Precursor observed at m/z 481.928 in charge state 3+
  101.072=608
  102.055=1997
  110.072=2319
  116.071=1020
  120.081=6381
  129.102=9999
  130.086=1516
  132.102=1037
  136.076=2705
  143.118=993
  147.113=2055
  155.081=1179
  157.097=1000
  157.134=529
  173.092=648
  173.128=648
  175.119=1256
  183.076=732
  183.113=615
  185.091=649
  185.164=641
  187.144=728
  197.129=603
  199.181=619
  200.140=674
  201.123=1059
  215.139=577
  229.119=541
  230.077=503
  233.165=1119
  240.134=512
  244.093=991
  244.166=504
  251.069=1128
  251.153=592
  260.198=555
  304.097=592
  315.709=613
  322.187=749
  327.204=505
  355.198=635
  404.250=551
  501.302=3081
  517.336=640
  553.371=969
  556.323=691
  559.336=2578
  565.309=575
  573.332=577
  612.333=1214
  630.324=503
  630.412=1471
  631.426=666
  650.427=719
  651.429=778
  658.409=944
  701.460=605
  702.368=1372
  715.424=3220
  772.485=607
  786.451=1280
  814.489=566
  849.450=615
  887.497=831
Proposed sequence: EADQLDAALEKIK
P(correct): 99%
Close rivals: none
Modifications: none
Formula: C62H106N16O23
Matched intensity: 29%
Bond coverage: 6 of 12
Precursor neutral mass: 1442.762 Da
Ion assignments:
  147.113 y1
  260.198 y2
  517.336 y4
  630.412 y5
  315.709 y5++
  701.460 y6
  772.485 y7
  129.102 y1-H2O
  130.086 y1-NH3
  556.323 y10-NH3++
  183.076 b2-H2O
  102.055 a1
  173.092 a2
  101.072 immonium Q

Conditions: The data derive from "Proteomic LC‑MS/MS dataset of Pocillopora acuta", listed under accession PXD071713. The sample originates from Pocillopora acuta. Sample details: material: whole larvae (pool of 10); time: planula larva. Enzymatic digestion was performed using trypsin. The mass spectrometer used was Q Exactive HF, with HCD as the fragmentation method.